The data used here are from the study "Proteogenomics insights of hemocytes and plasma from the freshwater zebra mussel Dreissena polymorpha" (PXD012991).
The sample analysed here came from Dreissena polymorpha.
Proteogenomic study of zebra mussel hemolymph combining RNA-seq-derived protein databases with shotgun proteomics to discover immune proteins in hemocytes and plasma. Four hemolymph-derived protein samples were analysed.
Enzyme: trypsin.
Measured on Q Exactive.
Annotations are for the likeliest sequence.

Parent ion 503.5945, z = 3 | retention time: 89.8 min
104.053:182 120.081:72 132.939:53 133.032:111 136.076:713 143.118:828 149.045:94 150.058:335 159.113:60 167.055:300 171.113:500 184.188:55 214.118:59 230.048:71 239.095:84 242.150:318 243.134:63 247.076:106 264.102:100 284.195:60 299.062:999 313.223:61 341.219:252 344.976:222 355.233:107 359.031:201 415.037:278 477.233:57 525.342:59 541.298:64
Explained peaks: 150.058 y1, 264.102 y2, 171.113 b2, 242.150 b3, 341.219 b4, 525.342 b6, 247.076 y2-NH3, 143.118 a2, 313.223 a4, 214.118 internal VN, 243.134 internal LE, 284.195 internal AVI, 355.233 internal AVIA, 477.233 internal IAEY, 104.053 imm. M, 136.076 imm. Y
Sequences that fit:
#1 AVAVIAEYLESVNM (90%)
Theoretical neutral mass: 1507.7592 Da
Matched intensity: 59%
Cleavages seen: 6 of 13
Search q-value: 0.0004
Species: Dreissena polymorpha